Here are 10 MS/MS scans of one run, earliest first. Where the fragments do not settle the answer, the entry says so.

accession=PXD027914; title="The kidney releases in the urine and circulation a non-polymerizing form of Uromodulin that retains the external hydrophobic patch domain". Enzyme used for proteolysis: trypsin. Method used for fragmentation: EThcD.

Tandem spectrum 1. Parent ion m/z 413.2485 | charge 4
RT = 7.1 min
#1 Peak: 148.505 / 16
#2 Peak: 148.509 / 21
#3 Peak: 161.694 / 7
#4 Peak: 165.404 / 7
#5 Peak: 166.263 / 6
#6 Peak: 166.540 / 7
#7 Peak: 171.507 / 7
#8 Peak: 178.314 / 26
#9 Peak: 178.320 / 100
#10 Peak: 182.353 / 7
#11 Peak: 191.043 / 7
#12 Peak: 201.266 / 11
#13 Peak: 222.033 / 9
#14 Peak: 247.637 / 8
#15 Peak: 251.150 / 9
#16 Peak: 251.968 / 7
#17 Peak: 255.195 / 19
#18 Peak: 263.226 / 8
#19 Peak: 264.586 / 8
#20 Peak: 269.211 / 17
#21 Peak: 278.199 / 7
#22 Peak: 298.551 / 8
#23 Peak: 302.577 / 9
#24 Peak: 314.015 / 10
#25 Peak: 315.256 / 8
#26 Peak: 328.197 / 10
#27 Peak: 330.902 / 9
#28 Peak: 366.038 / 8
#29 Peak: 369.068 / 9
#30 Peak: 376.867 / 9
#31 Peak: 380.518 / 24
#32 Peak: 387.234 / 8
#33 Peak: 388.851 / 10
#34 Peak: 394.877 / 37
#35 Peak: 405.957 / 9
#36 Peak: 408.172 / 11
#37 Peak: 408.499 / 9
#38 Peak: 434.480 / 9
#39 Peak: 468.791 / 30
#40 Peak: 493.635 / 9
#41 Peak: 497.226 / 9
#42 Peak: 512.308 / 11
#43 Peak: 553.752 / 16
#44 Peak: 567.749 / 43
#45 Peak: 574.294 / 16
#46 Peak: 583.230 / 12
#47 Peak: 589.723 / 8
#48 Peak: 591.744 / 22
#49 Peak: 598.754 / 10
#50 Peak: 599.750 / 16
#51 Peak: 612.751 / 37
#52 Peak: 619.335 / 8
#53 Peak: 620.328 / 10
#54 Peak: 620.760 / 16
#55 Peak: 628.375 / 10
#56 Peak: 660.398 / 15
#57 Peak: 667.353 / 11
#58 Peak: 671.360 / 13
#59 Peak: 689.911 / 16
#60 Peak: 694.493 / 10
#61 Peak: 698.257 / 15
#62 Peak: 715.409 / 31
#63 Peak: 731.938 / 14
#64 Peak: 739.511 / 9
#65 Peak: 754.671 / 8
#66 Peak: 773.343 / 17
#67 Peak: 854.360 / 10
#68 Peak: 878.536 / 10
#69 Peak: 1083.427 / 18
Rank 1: none found

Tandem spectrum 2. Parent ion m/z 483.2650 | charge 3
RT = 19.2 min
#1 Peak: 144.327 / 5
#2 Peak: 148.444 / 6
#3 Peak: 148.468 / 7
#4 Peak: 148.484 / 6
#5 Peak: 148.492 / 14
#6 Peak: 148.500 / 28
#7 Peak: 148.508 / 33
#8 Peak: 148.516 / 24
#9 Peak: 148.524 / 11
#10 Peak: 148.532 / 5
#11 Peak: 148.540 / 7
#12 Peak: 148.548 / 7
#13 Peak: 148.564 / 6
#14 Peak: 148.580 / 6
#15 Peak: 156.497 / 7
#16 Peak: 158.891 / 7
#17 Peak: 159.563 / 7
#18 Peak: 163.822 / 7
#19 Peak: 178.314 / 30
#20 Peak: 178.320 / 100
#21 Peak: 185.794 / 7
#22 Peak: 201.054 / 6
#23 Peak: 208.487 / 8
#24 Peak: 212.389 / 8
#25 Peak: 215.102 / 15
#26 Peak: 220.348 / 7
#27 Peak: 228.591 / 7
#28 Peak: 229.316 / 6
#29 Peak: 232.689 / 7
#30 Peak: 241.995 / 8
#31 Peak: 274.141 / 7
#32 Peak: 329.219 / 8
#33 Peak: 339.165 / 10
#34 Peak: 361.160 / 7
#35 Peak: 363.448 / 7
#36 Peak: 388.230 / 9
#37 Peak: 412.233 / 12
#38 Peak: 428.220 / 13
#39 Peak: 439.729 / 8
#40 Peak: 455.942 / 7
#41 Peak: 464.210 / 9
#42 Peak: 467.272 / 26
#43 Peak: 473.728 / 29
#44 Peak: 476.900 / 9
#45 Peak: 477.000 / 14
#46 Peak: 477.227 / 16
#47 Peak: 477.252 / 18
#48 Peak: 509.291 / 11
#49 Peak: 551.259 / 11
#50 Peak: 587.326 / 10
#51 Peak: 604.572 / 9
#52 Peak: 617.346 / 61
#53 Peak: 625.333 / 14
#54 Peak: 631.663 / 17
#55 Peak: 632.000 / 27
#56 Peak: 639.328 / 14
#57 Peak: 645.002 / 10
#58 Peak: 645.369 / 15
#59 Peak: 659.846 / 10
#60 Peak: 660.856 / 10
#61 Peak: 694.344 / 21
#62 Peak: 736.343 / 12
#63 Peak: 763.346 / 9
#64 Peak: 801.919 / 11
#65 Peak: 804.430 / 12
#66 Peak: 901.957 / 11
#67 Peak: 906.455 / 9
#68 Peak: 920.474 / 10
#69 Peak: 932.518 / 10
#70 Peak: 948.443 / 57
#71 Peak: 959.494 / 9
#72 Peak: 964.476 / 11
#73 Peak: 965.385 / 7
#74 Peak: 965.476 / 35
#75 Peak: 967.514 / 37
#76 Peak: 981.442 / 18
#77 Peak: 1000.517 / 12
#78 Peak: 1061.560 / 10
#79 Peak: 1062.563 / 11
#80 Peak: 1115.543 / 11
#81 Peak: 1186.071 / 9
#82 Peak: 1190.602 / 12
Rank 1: no reliable match

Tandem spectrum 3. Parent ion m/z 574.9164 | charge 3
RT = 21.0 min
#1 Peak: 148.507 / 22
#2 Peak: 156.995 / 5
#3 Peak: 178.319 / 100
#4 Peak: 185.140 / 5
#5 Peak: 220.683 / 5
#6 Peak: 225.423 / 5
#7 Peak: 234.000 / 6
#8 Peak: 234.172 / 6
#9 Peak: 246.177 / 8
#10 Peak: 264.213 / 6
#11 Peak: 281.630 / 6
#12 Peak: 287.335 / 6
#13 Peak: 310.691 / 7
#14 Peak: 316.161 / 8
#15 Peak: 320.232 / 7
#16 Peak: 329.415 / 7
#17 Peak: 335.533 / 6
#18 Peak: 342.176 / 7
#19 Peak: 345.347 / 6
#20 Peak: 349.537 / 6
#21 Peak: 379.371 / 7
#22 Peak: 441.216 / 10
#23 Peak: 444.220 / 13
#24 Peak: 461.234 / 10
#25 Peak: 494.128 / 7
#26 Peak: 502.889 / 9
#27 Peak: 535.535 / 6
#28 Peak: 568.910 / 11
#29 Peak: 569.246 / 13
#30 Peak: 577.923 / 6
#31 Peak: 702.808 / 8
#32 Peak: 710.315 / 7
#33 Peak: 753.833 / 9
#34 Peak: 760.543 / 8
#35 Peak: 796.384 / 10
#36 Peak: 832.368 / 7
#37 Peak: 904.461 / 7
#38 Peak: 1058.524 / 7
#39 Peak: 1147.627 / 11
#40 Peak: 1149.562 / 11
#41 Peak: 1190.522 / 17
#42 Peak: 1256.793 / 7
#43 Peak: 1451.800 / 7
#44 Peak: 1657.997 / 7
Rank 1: TDSFVTQC(cam)PHC(cam)QSR (likely)
Peak annotations: c10 at 1190.522 | precursor-NH3+++ at 569.246 | precursor-H2O+++ at 568.910 | c7 at 796.384 | y12+++ at 502.889 | y12++ at 753.833 | y11++ at 710.315

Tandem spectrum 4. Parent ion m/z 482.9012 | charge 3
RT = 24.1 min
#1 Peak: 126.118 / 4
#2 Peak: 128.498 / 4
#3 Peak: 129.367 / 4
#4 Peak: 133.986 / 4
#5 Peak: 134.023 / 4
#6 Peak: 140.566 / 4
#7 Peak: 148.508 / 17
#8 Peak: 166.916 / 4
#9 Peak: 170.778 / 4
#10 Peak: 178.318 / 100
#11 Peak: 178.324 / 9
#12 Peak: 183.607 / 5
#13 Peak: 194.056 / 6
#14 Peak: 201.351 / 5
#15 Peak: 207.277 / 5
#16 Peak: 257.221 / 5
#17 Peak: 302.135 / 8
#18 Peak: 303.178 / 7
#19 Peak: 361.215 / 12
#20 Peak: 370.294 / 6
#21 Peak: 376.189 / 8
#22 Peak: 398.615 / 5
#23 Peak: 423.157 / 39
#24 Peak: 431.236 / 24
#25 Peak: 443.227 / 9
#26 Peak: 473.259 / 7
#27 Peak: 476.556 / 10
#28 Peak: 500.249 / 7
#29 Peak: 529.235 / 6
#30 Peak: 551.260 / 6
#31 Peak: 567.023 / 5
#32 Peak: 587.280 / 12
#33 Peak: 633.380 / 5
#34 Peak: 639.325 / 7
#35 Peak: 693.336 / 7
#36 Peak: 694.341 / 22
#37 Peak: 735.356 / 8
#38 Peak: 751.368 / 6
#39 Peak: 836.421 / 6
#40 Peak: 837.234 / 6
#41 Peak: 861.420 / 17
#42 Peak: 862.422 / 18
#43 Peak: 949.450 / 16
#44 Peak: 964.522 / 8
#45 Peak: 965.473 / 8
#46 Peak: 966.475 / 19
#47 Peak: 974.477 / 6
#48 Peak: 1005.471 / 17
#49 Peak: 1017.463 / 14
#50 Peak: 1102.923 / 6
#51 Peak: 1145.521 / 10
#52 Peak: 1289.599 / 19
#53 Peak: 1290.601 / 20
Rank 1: REQDPAFSGFHR (near certain)
PTMs: none
Matched intensity: 31%
Peak annotations: c3 at 431.236 | c11 isotope at 1290.601 | c11 at 1289.599 | c7 isotope at 862.422 | c9 at 1005.471 | c7 at 861.420 | z9 at 1017.463 | z5 at 587.280 | z10 at 1145.521 | z3 at 443.227 | z6+H at 735.356 | z4 at 500.249 | c2 at 303.178 | b4 at 529.235

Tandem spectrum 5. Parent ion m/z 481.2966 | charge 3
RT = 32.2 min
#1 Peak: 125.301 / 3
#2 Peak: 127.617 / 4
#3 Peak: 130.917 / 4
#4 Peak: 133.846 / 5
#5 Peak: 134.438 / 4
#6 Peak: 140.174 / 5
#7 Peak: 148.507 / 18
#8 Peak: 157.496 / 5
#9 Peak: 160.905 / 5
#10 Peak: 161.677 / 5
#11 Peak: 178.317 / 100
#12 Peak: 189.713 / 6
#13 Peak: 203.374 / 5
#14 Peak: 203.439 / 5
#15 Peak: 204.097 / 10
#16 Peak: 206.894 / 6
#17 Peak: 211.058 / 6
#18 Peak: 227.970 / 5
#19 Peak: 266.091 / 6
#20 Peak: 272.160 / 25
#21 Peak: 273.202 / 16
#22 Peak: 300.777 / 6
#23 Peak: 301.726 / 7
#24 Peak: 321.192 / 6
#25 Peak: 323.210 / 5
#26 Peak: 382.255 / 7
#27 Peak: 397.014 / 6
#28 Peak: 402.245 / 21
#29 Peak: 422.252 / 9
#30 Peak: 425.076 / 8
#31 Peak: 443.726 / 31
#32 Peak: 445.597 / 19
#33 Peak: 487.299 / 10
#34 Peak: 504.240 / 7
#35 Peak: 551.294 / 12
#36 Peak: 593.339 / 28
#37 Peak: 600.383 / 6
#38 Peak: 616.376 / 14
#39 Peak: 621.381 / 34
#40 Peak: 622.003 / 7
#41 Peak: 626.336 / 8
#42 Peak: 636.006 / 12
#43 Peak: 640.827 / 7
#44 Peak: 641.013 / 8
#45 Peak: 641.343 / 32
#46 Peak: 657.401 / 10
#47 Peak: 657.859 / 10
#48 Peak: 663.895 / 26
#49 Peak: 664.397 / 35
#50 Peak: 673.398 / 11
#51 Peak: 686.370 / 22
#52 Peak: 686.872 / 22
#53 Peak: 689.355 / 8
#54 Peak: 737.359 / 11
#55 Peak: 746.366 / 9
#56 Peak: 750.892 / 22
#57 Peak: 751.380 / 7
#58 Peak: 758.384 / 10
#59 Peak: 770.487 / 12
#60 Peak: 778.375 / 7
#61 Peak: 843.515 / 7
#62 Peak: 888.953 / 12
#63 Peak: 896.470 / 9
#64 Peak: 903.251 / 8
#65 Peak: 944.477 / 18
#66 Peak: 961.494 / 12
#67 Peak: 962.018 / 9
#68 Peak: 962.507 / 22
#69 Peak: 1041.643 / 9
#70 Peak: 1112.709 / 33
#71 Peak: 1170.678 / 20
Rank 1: not identified

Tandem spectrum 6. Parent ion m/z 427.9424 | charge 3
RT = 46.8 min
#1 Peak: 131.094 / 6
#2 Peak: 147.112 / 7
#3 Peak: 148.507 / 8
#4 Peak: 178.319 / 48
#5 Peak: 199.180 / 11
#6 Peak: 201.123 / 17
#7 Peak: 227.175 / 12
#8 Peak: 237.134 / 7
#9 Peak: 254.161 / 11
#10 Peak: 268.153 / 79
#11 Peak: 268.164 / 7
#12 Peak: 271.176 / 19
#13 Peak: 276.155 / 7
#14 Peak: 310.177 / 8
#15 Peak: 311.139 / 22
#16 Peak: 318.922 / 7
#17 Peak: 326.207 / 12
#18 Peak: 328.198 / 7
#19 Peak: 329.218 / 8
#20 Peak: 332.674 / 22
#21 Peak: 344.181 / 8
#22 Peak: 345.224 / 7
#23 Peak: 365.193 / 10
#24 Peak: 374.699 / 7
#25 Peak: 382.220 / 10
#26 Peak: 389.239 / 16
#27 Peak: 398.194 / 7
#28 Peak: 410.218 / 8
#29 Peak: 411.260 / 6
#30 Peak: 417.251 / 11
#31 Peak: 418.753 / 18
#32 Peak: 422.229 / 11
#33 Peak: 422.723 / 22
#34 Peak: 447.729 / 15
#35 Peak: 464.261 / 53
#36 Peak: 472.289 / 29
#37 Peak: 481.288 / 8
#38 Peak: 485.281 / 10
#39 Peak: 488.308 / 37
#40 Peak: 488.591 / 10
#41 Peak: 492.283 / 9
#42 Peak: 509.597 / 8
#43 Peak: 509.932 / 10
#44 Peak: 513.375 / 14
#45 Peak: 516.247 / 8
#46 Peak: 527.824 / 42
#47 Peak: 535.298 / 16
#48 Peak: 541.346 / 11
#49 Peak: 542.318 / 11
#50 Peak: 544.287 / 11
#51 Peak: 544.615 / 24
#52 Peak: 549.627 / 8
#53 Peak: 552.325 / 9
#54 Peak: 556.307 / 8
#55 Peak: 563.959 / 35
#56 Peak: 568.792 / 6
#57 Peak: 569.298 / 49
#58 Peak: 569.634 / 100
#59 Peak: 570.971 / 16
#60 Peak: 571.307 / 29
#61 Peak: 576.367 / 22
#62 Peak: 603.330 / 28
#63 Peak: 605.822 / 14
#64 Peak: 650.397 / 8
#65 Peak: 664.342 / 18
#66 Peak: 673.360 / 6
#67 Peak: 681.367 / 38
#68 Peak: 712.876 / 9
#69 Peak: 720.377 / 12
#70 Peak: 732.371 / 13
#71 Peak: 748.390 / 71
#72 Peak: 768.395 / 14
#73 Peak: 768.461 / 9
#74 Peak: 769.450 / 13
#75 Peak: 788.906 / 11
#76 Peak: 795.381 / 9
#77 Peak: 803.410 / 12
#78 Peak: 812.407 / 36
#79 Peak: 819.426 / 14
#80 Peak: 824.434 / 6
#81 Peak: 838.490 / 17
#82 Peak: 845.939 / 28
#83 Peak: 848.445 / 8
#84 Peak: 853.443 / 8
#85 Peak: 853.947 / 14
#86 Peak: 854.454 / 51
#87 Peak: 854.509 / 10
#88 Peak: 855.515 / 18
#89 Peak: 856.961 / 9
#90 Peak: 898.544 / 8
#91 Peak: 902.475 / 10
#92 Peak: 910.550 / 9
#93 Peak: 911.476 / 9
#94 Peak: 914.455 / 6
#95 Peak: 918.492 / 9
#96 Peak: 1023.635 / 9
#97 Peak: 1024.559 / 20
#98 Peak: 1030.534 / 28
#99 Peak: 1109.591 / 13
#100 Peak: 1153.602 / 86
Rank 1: unassigned

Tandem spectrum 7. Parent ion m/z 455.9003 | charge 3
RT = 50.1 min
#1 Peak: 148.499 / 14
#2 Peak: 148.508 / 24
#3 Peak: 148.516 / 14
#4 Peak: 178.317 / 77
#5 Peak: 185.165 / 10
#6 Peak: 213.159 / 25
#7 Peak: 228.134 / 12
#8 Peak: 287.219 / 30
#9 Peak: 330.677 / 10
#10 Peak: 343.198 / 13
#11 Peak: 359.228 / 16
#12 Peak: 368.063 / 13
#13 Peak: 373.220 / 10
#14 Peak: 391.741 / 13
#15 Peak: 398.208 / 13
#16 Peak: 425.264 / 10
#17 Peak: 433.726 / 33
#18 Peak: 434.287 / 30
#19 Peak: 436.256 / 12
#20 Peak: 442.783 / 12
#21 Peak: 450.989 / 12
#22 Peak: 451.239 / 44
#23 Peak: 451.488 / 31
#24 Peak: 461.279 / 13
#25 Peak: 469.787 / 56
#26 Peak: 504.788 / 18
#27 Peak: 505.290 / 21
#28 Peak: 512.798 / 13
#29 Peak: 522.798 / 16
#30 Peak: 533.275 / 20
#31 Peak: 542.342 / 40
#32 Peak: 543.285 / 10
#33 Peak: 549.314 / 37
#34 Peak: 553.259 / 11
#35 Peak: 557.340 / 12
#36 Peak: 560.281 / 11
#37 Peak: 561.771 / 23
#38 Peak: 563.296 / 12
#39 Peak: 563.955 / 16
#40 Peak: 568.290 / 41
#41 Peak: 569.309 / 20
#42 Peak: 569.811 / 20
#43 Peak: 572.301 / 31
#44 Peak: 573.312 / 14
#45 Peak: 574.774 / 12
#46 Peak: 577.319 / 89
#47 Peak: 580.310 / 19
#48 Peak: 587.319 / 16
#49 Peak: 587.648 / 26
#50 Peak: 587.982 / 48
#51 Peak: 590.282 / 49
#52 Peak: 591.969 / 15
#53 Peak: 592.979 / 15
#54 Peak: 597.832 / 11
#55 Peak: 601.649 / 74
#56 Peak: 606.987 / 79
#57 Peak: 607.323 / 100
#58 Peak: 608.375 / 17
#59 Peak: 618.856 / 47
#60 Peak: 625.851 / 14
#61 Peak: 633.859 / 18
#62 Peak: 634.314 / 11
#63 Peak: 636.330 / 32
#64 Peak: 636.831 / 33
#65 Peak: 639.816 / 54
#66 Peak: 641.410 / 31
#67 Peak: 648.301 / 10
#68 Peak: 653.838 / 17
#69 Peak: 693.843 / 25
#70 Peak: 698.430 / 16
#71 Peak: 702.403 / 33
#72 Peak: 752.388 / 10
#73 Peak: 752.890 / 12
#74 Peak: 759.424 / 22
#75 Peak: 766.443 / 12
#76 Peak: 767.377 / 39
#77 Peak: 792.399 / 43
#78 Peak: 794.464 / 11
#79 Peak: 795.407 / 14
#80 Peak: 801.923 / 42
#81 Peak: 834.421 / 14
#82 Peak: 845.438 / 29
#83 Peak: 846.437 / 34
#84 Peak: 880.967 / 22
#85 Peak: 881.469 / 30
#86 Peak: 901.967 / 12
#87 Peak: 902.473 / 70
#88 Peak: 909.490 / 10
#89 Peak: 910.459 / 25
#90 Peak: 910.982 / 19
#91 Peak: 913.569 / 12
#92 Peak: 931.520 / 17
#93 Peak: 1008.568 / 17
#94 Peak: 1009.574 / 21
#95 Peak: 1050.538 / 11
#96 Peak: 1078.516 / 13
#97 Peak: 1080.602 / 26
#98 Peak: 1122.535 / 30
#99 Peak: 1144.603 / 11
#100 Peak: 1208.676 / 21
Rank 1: no reliable match

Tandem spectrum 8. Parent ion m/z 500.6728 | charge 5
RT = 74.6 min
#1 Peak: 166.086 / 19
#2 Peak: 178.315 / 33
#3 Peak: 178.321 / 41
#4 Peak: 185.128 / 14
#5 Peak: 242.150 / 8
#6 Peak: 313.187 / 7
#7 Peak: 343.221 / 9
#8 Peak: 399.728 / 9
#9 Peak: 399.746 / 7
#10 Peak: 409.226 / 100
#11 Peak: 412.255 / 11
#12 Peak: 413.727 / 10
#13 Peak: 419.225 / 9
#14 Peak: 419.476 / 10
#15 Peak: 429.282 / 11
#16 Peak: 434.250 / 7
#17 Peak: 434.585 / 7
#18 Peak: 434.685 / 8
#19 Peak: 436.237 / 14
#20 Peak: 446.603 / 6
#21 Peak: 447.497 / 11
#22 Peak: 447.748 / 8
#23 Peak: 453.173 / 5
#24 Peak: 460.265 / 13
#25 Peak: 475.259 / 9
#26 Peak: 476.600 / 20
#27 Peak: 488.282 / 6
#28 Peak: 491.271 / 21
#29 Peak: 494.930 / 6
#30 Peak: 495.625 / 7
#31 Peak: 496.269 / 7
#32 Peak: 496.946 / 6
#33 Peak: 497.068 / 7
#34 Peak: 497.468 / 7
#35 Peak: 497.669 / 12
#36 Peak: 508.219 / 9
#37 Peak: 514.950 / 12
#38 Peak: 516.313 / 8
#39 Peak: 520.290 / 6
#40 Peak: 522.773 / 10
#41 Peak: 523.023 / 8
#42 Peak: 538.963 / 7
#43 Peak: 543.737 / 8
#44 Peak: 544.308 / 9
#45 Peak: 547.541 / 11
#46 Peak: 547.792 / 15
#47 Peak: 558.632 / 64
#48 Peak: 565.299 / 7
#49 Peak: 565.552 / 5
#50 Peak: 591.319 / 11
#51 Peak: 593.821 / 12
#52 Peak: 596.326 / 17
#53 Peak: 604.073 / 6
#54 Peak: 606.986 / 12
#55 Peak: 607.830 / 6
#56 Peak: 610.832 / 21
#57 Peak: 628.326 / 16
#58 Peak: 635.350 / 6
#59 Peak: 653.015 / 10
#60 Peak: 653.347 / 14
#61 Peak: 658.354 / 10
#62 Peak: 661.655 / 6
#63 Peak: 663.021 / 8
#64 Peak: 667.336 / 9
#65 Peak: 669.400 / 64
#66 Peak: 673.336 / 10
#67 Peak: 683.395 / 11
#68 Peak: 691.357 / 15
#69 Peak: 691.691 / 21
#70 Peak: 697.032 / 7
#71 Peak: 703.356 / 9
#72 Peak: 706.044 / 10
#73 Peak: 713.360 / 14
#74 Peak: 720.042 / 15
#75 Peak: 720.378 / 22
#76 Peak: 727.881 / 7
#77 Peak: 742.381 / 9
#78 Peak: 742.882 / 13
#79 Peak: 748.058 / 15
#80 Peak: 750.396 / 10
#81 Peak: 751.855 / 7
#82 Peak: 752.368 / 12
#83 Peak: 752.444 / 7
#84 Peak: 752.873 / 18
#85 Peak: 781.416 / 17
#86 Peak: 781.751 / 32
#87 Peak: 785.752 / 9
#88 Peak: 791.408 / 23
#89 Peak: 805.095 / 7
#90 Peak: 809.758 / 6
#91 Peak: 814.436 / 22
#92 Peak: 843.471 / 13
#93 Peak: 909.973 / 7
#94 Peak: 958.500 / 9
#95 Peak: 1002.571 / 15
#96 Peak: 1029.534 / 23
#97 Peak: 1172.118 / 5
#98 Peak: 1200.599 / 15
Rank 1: AGLAVDWIDANGRPQHVKPDALR (very likely)
PTMs: none
Matched intensity: 38%
Peak annotations: y15+++ at 558.632 | c22+++ isotope at 781.751 | c15++ at 791.408 | c10 at 1029.534 | c20+++ isotope at 720.378 | z18+++ isotope at 691.691 | z13+++ at 491.271 | c22+++ at 781.416 | y16+++ at 596.326 | z20+++ at 748.058 | z18+++ at 691.357 | c20+++ at 720.042 | c12 at 1200.599 | z17+++ isotope at 653.347 | b7 at 713.360 | c8 at 843.471 | z8++ at 460.265 | z14+++ at 514.950 | z6 at 683.395 | b5 at 412.255 | c5 at 429.282 | z17+++ at 653.015 | y17+++ at 658.354 | z21+++ at 785.752 | z3 at 343.221 | c6 at 544.308 | c9 at 958.500 | b3 at 242.150 | precursor-H2O^5 at 497.068 | z11+++ isotope at 434.585 | b4 at 313.187 | y7++ at 399.746 | z11+++ at 434.250 | y14+++ at 520.290

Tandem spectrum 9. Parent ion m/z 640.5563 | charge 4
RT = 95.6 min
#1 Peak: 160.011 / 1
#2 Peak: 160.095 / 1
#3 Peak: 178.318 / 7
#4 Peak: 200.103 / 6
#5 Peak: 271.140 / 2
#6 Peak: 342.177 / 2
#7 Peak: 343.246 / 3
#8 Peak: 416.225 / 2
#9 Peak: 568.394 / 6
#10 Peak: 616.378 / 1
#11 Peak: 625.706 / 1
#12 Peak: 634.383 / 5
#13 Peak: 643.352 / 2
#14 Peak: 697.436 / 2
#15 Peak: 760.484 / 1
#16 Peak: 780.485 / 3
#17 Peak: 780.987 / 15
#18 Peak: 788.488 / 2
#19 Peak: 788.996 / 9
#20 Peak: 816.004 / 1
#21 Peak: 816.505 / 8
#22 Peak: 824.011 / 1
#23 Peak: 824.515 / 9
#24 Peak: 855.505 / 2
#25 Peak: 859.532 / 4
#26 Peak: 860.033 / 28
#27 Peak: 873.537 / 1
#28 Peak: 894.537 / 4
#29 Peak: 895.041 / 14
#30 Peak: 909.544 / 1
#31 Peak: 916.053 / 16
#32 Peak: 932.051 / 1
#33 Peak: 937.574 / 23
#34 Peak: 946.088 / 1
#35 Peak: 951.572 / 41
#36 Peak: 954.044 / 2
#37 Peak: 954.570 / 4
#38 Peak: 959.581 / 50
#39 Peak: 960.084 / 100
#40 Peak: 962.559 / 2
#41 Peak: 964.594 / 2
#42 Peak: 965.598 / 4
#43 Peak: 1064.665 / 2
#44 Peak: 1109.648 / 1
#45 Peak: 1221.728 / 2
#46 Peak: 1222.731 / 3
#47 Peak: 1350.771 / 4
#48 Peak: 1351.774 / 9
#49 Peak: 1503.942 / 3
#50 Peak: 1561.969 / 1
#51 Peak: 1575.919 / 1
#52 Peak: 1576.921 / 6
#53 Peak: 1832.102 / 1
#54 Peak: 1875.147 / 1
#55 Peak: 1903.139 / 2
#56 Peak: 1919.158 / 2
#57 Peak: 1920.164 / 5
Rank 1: none found

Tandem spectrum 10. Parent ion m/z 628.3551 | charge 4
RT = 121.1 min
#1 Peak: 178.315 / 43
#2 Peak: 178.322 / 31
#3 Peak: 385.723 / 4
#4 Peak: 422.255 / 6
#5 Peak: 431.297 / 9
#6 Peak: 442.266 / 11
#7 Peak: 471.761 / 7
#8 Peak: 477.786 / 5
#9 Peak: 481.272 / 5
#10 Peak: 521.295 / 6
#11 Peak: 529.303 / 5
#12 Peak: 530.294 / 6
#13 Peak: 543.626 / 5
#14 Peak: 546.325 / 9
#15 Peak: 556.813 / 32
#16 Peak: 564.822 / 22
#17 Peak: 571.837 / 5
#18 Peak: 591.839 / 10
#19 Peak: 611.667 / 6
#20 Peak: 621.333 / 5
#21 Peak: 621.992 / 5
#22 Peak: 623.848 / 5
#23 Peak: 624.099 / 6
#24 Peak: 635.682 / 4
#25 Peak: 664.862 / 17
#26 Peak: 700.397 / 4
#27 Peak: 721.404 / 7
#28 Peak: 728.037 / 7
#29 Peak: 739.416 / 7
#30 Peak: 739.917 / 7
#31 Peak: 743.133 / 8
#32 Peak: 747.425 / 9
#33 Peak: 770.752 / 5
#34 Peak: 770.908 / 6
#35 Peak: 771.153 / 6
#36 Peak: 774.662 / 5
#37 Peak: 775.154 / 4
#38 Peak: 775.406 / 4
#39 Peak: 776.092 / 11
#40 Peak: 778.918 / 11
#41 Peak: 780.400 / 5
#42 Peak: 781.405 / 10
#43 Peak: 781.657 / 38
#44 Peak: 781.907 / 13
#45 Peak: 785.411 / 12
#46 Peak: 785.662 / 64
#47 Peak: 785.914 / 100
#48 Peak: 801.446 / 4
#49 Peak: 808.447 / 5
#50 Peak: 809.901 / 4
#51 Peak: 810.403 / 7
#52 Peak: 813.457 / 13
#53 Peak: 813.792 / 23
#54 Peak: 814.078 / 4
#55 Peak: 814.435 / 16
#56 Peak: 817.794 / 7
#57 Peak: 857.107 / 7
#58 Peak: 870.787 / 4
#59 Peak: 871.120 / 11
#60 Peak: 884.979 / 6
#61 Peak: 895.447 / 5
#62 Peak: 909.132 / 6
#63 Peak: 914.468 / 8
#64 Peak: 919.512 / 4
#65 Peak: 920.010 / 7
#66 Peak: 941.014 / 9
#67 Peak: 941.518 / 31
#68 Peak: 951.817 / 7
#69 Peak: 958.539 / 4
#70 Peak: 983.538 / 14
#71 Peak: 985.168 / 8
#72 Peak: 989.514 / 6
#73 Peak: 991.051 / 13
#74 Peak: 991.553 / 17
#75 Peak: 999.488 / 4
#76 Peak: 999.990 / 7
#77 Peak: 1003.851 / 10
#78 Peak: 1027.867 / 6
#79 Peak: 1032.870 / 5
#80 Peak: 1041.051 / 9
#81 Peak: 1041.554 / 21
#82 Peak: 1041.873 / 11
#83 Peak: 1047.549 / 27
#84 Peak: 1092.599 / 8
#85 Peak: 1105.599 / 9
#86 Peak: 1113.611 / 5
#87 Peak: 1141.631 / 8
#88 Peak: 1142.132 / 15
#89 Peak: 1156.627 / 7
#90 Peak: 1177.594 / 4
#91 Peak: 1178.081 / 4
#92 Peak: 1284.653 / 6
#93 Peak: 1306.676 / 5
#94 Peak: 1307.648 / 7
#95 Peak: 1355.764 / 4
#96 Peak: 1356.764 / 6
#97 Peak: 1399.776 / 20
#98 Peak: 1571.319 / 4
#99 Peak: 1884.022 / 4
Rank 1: unknown